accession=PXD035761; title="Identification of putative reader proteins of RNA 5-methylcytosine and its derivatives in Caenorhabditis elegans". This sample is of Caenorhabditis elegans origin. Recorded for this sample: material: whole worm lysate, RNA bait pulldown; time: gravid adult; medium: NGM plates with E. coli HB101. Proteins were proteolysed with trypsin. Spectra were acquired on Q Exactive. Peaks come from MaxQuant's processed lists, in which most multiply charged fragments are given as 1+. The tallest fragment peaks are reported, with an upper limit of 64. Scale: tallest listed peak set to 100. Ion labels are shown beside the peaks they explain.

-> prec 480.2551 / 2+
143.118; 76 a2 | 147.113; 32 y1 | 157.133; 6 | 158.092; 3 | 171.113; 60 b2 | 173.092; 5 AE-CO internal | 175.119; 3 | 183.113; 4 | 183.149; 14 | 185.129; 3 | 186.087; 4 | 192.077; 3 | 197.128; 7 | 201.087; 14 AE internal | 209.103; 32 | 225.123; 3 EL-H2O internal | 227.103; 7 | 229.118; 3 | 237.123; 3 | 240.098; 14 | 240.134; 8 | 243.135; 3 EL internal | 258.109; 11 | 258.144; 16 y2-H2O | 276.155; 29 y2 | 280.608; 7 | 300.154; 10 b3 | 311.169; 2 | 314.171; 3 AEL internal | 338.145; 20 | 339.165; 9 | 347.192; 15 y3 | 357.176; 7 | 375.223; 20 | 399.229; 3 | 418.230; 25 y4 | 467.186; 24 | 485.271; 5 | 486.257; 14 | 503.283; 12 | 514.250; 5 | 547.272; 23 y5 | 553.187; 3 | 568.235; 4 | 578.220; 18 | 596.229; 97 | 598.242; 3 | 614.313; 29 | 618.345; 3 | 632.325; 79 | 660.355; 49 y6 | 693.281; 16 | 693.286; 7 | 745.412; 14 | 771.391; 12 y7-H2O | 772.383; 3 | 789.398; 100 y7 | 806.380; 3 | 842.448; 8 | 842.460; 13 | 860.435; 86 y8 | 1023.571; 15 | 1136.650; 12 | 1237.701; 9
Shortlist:
- VAELEAAEK (confidence 99%)
Modifications: none; Chemical formula: C41H70N10O16; Theoretical neutral mass: 958.4971 Da; Error: -1.5 ppm; Share of listed intensity explained: 49%; Source protein: T-complex protein 1 subunit beta (cct-2, P47207); Organism: Caenorhabditis elegans